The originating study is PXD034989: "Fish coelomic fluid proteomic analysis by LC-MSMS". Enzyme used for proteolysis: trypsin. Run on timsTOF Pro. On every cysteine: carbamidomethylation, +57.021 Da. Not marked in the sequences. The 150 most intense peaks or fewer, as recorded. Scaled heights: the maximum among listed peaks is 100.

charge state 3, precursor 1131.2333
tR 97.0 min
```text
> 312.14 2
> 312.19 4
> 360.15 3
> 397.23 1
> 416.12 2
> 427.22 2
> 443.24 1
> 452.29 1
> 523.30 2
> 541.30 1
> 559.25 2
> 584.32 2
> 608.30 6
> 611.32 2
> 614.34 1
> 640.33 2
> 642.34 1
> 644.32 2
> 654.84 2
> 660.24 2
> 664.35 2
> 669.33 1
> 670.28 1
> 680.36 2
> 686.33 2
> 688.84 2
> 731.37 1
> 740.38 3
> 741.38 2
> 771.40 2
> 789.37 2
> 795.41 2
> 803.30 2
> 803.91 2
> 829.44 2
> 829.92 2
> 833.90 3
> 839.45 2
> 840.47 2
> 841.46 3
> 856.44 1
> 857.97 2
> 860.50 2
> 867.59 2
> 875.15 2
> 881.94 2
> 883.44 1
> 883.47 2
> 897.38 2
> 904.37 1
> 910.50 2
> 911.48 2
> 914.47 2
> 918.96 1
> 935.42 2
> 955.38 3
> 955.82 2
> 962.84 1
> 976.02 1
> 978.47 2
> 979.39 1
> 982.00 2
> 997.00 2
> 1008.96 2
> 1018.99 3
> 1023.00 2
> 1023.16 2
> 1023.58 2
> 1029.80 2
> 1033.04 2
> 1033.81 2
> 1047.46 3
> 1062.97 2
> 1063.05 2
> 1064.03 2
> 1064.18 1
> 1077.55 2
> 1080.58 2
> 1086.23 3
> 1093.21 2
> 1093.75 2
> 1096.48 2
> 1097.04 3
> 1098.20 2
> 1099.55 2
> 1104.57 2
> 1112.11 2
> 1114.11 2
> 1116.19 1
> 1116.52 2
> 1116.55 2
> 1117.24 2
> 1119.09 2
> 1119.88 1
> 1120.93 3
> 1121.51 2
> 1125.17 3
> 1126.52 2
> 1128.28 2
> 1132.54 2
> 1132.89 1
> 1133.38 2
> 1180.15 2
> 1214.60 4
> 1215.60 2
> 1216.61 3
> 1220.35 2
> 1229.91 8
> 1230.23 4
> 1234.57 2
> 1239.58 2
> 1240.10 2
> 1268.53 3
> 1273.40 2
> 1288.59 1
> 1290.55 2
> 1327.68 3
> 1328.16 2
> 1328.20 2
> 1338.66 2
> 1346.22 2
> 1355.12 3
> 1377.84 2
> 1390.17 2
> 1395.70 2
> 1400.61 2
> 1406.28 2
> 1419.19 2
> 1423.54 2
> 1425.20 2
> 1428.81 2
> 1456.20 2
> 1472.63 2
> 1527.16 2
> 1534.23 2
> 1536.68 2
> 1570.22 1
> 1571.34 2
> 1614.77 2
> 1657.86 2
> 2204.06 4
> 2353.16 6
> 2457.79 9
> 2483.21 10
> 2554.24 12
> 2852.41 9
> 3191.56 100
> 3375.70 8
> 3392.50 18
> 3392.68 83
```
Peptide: VTPEIEAVAEFAVAQLGDCTGDKEQNFLALR
Match confidence: strong
Mass error: +0.4 ppm; Explained intensity: 25%; Cleavages seen: 9 of 30; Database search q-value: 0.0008; Observed mass: 3390.678 Da; Order taken from the database: V1-T2, P3-E4, E6-A7, F11-Q15, L16-G17, D18-R31
Fragment assignments:
b4	427.22
b7	740.38
b7 iso1	741.38
y14++	833.90
b8	839.45
b9	910.50
y16++	918.96
y10-NH3	1216.61
y21	2353.16
y26	2852.41
y29	3191.56